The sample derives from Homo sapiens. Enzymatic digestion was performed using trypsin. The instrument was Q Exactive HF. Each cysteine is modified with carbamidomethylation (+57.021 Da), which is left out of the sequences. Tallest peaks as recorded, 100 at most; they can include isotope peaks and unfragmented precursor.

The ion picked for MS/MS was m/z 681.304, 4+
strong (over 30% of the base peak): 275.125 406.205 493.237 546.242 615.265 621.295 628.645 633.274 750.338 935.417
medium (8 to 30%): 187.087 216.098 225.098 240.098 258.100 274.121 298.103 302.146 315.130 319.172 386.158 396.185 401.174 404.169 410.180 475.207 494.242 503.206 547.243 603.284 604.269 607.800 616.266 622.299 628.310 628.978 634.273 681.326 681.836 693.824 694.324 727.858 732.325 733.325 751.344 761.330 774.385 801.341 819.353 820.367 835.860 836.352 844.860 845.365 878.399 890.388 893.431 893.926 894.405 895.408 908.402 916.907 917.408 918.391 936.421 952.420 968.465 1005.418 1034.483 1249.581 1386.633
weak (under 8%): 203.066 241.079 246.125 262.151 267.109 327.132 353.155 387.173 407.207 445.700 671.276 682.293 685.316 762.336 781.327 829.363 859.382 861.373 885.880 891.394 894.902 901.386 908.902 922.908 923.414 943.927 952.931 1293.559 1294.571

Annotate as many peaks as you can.
262.151 y2, 319.172 y3, 406.205 y4, 493.237 y5, 621.295 y6, 750.338 y7, 878.399 y8, 935.417 y9, 1034.483 y10, 1249.581 y12, 1386.633 y13, 693.824 y13^2, 916.907 y17^2, 952.420 y18^2, 275.125 b2, 404.169 b3, 475.207 b4, 546.242 b5, 633.274 b6, 819.353 b7, 410.180 b7^2, 890.388 b8, 445.700 b8^2, 1005.418 b9, 503.206 b9^2, 844.860 b15^2, 894.405 b16^2, 922.908 b17^2, 302.146 y3-17, 603.284 y6-18, 604.269 y6-17, 732.325 y7-18, 861.373 y8-17, 917.408 y9-18, 918.391 y9-17, 685.316 y13-17^2, 908.402 y17-17^2, 943.927 y18-17^2, 386.158 b3-18, 615.265 b6-18, 801.341 b7-18, 401.174 b7-18^2, 835.860 b15-18^2, 836.352 b15-17^2, 885.880 b16-17^2, 203.066 internal-DS, 216.098 internal-SQ, 225.098 internal-HS, 246.125 internal-SW-28, 267.109 internal-HE, 274.121 internal-SW, 315.130 internal-GQE, 353.155 internal-HSQ, 407.207 y4+i, 494.242 y5+i, 547.243 b5+i, 616.266 b6-18+i, 622.299 y6+i, 634.273 b6+i, 694.324 y13^2+i, 733.325 y7-18+i, 751.344 y7+i, 845.365 b15^2+i, 891.394 b8+i, 894.902 b16^2+i, 895.408 b16^2+2i, 908.902 y17-17^2+i, 923.414 b17^2+i, 936.421 y9+i

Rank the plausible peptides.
{"HHEAASWADSSR[Deamidated]HSQVGQEQSSGSR": 0.90}

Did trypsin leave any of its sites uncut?
None.

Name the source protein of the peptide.
Filaggrin (FLG, P20930), residues 1237 to 1261.

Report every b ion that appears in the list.
b2, b3, b4, b5, b6, b7, b8, b9, b15, b16 and b17.

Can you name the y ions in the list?
y2, y3, y4, y5, y6, y7, y8, y9, y10, y12, y13, y17 and y18.